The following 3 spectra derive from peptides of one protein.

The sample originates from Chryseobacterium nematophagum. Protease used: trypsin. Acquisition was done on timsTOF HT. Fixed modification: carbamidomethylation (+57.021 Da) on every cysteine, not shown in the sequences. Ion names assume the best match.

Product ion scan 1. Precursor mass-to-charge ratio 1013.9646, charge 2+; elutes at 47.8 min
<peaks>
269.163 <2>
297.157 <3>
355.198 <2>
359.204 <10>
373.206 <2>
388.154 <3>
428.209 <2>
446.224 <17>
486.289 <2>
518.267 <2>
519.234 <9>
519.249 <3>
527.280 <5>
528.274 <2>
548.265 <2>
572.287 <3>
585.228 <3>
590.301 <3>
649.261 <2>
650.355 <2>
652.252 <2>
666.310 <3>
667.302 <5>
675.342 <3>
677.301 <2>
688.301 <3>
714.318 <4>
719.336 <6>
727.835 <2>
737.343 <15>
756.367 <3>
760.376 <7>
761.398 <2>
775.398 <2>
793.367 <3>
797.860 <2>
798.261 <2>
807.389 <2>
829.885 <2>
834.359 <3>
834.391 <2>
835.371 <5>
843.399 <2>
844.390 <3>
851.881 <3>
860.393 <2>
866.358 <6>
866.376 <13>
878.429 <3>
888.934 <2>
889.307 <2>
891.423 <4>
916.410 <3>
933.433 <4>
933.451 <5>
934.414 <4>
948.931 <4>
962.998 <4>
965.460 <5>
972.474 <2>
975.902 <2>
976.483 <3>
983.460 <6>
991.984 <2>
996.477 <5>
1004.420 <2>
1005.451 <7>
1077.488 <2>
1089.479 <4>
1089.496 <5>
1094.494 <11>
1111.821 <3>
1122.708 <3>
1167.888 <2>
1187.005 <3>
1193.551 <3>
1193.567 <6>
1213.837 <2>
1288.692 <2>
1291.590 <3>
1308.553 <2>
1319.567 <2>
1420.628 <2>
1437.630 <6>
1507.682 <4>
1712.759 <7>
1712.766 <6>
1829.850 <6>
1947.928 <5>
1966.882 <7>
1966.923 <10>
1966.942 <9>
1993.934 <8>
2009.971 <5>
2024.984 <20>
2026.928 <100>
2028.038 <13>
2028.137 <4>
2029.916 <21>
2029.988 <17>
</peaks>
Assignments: 359.204 is y3 +PSR; 519.234 is y4 +C; 666.310 is y5 +F; 737.343 is y6 +A; 866.376 is y7 +E; 965.460 is y8 +V; 1094.494 is y9 +E; 1193.567 is y10 +V; 1437.630 is y12 +ED; 1712.759 is y14 +QF; 590.301 is b6; 719.336 is b7 +E; 834.359 is b8 +D; 933.433 is b9 +V; 297.157 is b4-H2O; 572.287 is b6-H2O; 916.410 is b9-NH3; 1005.451 is precursor-NH3++; 2026.928 is precursor
Possible sequences:
- GASVQFEDVEVEAFCPSR, probability 99%

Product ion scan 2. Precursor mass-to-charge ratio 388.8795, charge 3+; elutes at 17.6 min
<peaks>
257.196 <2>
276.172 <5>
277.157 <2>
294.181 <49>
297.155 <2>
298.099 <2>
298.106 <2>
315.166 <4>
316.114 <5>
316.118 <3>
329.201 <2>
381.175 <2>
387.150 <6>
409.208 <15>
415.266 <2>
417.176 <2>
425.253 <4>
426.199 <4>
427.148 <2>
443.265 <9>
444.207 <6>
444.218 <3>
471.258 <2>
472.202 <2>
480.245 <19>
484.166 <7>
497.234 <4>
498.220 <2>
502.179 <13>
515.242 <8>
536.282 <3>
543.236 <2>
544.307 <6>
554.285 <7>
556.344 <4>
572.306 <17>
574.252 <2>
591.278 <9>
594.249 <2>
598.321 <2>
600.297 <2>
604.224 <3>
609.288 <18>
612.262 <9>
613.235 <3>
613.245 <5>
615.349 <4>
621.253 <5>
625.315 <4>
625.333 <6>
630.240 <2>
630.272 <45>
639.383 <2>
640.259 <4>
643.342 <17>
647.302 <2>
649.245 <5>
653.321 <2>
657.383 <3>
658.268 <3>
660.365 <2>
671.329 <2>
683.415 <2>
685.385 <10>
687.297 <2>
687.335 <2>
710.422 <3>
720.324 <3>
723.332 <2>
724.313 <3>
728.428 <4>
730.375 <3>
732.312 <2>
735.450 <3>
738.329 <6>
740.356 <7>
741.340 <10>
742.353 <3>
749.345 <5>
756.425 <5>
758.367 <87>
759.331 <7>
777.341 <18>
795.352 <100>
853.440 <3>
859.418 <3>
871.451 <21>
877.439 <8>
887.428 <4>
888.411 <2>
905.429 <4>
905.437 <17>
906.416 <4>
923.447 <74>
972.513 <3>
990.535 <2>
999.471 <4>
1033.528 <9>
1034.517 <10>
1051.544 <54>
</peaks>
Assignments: 294.181 is y2 +FK; 409.208 is y3 +D; 480.245 is y4 +A; 609.288 is y5 +E; 738.329 is y6 +E; 795.352 is y7 +G; 923.447 is y8 +K; 1051.544 is y9 +K; 556.344 is b5; 685.385 is b6 +E; 756.425 is b7 +A; 871.451 is b8 +D; 276.172 is y2-H2O; 277.157 is y2-NH3; 591.278 is y5-H2O; 720.324 is y6-H2O; 777.341 is y7-H2O; 905.437 is y8-H2O; 906.416 is y8-NH3; 1033.528 is y9-H2O; 1034.517 is y9-NH3; 853.440 is b8-H2O; 728.428 is a7; 257.196 is KK internal; 297.155 is KGE-H2O internal; 298.106 is GEE-H2O internal; 315.166 is KGE internal; 316.114 is GEE internal; 387.150 is GEEA internal; 444.207 is KGEE internal
Possible sequences:
- IKKGEEADFK, probability 99%

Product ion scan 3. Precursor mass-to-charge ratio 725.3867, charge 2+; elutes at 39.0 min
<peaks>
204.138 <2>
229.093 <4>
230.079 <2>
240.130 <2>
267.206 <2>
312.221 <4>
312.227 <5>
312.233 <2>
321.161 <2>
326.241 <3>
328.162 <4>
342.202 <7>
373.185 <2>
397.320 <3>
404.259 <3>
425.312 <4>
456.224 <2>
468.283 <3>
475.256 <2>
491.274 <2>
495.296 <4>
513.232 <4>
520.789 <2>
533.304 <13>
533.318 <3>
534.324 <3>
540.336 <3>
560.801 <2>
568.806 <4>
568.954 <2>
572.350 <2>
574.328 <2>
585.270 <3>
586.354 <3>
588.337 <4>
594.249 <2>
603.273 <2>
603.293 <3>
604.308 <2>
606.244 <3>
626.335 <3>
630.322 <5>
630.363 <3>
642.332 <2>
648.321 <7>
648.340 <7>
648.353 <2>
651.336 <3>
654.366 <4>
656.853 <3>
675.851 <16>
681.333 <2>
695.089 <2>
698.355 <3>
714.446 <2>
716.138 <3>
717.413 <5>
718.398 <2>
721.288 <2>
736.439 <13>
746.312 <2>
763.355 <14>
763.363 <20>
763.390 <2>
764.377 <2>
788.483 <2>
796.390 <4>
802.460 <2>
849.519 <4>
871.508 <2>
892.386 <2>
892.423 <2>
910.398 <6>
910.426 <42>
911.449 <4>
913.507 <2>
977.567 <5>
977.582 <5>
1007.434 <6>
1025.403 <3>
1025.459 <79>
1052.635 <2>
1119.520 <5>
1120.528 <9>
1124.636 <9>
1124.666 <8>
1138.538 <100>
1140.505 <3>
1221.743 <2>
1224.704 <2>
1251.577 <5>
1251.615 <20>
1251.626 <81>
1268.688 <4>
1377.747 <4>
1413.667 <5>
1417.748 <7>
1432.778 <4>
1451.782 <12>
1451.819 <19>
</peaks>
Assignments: 404.259 is y3 +KTR; 533.304 is y4 +E; 648.340 is y5 +D; 763.355 is y6 +D; 910.426 is y7 +F; 1025.459 is y8 +D; 513.232 is y8++; 1138.538 is y9 +L; 1251.626 is y10 +I; 675.851 is y11++ +V; 312.227 is b3 +VVI; 425.312 is b4 +L; 540.336 is b5 +D; 630.322 is y5-H2O; 373.185 is y6-H2O++; 892.423 is y7-H2O; 1007.434 is y8-H2O; 1120.528 is y9-H2O; 397.320 is a4; 342.202 is ILD internal
Possible sequences:
- VVILDFDDEKTR, probability 99%

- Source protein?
  Small ribosomal subunit protein bS1 (D1631_12990, A0A3M7L991).

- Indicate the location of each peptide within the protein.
  VVILDFDDEKTR (274-285), GASVQFEDVEVEAFCPSR (496-513), IKKGEEADFK (523-532).

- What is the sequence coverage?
  They cover 40 of 595 residues (7%).